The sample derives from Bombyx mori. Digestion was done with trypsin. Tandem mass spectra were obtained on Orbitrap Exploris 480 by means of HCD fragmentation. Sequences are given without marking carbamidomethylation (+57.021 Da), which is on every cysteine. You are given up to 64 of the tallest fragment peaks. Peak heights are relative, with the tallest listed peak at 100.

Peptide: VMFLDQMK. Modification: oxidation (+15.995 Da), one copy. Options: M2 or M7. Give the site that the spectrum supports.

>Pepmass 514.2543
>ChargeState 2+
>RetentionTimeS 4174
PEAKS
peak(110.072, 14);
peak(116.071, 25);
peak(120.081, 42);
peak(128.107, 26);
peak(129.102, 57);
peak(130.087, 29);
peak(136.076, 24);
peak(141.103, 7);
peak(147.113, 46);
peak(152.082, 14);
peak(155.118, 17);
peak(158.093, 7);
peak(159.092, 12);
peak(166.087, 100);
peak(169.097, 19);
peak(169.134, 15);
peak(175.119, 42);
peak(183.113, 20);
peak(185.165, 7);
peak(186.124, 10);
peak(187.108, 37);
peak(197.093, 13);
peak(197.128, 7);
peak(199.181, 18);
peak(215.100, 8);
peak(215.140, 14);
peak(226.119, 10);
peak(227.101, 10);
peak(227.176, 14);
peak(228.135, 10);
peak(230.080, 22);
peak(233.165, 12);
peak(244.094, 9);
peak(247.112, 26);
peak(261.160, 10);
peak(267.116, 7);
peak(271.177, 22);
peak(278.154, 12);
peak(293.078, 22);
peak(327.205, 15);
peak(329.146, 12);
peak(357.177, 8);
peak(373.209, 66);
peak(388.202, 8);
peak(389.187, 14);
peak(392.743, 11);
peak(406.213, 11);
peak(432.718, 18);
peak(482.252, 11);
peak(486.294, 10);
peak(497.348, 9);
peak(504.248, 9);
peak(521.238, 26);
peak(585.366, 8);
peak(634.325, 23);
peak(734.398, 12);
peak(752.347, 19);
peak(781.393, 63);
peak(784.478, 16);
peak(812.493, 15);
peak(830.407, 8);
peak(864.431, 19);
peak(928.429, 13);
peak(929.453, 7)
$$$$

Supporting ion data: b2+ at 247.112, y4+ at 521.238 and y6+ at 781.393. Fit: M2, not M7. M2 is the modified position, so the peptide reads VM[Oxidation]FLDQMK.

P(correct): 0.99
Fragment matches: 147.113 y1+, 278.154 y2+, 406.213 y3+, 521.238 y4+, 634.325 y5+, 781.393 y6+, 928.429 y7+, 247.112 b2+, 129.102 y1-H2O+, 130.087 y1-NH3+, 388.202 y3-H2O+, 389.187 y3-NH3+, 864.431 y7-CH4SO+, 183.113 b2-CH4SO+, 482.252 p-CH4SO++, 357.177 int(LDQ), 504.248 int(FLDQ), 120.081 immonium F